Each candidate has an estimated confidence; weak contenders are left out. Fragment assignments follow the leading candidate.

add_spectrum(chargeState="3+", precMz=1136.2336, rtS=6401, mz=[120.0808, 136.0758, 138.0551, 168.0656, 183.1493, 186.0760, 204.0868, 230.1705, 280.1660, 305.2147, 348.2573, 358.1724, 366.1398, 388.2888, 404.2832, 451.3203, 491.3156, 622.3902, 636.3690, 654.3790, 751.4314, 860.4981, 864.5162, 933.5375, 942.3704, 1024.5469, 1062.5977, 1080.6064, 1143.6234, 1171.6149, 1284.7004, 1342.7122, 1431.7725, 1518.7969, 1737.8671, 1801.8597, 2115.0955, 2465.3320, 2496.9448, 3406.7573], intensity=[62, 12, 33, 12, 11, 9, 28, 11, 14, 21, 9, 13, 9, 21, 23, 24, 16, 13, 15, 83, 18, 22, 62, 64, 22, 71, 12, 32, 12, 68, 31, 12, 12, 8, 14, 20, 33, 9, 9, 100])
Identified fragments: 120.0808 immonium F | 136.0758 immonium Y | 305.2147 tag ion | 404.2832 b1 | 491.3156 b2 | 636.3690 b3-H2O | 654.3790 b3 | 751.4314 b4 | 860.4981 internal PLGC(cam)K(tmtpro) | 864.5162 b5 | 942.3704 y7 | 1024.5469 b6 | 1143.6234 a7 | 1171.6149 b7 | 1284.7004 b8 | 1431.7725 b9 | 1518.7969 b10 | 1737.8671 y12-CH4SO | 1801.8597 y12 | 2465.3320 b16
Top candidate: (tmtpro)-VSYPLC(cam)FIFSSPLGC(cam)K(tmtpro)PEQQMM(ox)Y [low] / (tmtpro)-VSYPLC(cam)FIFSSPLGC(cam)K(tmtpro)PEQQM(ox)MY [low]
The fragments leave the site open.
Protein: Glia maturation factor beta (Gmfb, Q63228)

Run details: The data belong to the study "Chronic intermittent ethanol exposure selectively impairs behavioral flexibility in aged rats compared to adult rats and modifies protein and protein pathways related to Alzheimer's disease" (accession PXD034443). Species sampled: Rattus norvegicus. The peptides come from proteins digested with trypsin. Acquisition was done on Q Exactive HF.